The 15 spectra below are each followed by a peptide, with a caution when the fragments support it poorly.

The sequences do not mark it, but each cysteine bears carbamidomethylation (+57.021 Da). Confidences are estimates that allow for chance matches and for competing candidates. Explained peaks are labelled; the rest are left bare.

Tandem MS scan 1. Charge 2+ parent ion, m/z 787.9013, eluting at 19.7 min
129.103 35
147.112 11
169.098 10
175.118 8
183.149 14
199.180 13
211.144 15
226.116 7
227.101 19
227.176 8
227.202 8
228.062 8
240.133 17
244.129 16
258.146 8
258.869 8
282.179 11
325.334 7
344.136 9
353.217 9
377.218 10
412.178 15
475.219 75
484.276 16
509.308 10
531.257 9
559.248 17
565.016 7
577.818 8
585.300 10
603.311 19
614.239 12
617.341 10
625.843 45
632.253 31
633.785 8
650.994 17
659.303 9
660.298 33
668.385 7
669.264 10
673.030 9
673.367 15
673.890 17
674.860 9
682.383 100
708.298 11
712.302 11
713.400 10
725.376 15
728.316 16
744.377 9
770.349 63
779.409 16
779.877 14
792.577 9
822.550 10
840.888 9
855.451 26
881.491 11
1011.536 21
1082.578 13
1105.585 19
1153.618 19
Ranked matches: unassigned
Precursor neutral mass: 1573.788 Da

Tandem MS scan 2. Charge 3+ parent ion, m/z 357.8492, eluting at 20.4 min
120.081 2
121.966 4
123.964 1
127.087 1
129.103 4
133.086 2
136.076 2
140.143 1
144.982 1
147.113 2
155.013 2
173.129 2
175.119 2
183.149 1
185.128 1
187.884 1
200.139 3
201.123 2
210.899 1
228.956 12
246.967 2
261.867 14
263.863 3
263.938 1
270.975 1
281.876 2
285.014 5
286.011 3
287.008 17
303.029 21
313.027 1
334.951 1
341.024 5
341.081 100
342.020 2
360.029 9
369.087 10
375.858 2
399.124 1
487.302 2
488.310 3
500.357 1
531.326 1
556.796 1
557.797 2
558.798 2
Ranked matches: no confident match
Precursor neutral mass: 1070.526 Da

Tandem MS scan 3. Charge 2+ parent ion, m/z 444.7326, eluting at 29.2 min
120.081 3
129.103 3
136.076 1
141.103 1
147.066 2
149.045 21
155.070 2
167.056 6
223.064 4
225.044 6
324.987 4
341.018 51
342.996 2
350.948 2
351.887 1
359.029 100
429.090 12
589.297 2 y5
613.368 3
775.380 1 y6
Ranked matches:
- IWGEDLR - 0.60
Precursor neutral mass: 887.451 Da

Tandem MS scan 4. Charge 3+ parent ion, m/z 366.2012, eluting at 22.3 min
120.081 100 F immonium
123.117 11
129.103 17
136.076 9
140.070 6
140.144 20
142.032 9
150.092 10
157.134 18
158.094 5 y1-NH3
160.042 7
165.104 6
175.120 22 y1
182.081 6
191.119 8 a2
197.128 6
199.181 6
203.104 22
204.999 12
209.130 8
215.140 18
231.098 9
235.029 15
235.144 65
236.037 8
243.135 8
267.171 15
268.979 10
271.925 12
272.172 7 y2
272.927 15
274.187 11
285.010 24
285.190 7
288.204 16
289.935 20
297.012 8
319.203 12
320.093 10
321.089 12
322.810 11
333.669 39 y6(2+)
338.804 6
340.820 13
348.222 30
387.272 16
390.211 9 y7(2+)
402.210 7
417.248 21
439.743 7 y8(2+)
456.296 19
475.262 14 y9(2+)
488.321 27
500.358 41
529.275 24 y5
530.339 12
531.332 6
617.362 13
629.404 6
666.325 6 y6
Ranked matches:
- FAVLHGEAPR - 0.95
Mass error: -0.7 ppm
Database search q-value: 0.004
Protein: Eukaryotic translation initiation factor 3 subunit B (EIF3B, P55884)
Precursor neutral mass: 1095.582 Da

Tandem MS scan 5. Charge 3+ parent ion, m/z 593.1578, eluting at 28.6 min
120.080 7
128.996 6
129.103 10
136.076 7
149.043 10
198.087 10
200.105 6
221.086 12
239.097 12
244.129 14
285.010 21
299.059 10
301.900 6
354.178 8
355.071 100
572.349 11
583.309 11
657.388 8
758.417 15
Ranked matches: no peptide assigned
Precursor neutral mass: 1776.452 Da

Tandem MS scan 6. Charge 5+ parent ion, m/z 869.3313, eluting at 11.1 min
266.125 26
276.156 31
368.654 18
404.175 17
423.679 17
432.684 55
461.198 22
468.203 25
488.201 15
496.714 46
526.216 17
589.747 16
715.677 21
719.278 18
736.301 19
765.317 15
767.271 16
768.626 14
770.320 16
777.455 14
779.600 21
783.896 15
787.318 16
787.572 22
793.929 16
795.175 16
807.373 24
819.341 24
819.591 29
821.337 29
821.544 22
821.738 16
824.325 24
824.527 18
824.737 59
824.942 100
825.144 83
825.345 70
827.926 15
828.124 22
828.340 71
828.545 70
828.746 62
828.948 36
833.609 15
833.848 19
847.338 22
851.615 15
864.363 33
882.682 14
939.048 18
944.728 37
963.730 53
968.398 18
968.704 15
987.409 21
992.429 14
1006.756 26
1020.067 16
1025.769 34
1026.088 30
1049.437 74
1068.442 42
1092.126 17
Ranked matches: no reliable match
Precursor neutral mass: 4341.620 Da

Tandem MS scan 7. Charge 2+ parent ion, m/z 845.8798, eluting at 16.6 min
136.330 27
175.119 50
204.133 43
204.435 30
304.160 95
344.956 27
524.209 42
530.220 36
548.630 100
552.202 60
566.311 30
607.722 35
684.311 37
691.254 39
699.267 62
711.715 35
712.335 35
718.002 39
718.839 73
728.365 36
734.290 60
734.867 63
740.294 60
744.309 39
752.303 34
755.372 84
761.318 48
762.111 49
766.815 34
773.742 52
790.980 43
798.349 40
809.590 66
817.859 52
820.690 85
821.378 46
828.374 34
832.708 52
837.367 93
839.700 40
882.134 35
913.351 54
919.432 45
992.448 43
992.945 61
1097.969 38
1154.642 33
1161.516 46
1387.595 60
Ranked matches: not identified
Precursor neutral mass: 1689.745 Da

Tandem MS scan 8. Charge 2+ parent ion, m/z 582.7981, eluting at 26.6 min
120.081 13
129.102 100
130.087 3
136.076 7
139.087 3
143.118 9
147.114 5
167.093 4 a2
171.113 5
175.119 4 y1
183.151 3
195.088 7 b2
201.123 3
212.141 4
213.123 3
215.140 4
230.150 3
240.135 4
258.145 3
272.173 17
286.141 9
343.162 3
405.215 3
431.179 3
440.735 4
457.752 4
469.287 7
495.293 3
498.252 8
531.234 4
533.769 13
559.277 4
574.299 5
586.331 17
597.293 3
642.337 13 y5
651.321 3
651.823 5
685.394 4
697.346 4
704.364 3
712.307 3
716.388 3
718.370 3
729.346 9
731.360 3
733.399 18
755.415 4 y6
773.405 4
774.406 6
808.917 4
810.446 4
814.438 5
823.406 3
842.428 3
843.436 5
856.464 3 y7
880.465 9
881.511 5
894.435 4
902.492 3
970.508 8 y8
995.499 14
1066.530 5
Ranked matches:
- GHNTLPSPWR - 0.70
Precursor neutral mass: 1163.582 Da

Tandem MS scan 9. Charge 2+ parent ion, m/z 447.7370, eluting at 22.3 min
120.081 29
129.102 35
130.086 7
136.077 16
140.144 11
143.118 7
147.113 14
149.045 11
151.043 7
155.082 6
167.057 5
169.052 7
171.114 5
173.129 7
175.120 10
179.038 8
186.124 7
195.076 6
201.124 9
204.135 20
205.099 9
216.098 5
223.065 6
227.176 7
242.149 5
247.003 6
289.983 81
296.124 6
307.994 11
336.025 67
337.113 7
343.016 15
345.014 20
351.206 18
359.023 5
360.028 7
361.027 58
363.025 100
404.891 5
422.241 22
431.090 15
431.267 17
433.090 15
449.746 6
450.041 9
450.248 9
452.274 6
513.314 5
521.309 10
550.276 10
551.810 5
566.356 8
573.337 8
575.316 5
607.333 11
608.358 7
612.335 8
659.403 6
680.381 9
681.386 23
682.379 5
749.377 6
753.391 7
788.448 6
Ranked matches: none found
Precursor neutral mass: 893.459 Da

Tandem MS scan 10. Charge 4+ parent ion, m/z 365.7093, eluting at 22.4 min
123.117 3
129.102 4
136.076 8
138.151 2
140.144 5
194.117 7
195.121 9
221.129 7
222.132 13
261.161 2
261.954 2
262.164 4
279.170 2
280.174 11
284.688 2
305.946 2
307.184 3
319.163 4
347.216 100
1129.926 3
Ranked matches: not identified
Precursor neutral mass: 1458.808 Da

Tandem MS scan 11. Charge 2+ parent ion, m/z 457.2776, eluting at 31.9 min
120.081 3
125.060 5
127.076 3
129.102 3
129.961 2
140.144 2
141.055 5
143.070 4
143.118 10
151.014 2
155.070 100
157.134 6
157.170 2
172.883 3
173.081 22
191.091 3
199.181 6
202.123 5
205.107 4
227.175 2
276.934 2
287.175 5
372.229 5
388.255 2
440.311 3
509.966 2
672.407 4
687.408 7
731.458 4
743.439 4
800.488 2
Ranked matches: unknown
Precursor neutral mass: 912.541 Da

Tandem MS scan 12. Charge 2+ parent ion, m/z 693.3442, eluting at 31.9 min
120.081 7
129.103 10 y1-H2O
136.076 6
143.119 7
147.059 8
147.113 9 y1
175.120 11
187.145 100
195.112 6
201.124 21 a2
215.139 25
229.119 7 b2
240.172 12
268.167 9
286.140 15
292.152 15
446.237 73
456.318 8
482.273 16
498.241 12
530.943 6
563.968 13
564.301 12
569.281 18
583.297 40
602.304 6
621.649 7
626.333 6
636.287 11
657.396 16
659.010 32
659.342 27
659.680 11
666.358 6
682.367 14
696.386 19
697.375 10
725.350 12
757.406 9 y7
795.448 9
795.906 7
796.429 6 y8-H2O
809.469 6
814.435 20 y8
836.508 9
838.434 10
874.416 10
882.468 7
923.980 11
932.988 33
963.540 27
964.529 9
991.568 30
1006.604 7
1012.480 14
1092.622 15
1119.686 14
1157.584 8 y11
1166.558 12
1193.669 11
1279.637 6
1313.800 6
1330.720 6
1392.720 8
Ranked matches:
- EVDDLGPEVGDIK - 0.60
Precursor neutral mass: 1384.674 Da

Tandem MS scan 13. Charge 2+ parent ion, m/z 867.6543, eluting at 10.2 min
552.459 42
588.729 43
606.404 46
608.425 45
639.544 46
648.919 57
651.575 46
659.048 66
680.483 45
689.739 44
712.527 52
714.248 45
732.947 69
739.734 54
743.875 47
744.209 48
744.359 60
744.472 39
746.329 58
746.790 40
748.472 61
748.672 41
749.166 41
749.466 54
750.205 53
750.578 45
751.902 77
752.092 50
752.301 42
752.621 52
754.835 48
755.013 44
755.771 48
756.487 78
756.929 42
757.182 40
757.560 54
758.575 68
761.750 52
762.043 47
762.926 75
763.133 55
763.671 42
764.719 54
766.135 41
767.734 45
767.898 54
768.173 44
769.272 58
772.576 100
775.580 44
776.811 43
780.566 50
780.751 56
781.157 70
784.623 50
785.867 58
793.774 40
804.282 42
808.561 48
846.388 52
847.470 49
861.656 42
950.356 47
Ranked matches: unassigned
Precursor neutral mass: 1733.294 Da

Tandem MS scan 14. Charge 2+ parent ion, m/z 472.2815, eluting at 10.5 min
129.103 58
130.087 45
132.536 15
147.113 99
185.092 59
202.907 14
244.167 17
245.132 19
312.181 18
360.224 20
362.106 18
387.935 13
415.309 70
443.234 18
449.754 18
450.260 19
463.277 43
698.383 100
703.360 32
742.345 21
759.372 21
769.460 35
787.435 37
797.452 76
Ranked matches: unidentified
Precursor neutral mass: 942.548 Da

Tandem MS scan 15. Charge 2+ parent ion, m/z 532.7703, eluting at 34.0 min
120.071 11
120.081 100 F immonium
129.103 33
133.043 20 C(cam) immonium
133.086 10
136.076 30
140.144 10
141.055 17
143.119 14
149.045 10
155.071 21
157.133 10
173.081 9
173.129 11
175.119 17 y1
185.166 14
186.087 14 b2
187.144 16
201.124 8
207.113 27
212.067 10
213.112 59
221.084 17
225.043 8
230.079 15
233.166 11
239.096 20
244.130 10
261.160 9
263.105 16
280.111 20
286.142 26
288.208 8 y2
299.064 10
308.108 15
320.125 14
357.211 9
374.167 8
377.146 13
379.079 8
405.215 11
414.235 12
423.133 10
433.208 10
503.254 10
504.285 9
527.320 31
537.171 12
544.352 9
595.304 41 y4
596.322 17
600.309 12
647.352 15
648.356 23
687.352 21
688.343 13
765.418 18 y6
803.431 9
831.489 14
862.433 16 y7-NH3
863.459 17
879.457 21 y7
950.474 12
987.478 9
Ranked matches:
- ANNGICFLR - 0.75
Precursor neutral mass: 1063.526 Da

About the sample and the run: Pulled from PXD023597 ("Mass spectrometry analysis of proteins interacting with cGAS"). The sample was prepared from Homo sapiens. Sample conditions: strain: HEK293A; material: cell lysate immunoprecipitate; extract: S-protein agarose pull-down, SDS-PAGE gel slices, trypsin digest. Digest: trypsin. Note that the data were acquired on LTQ Orbitrap Elite with HCD fragmentation.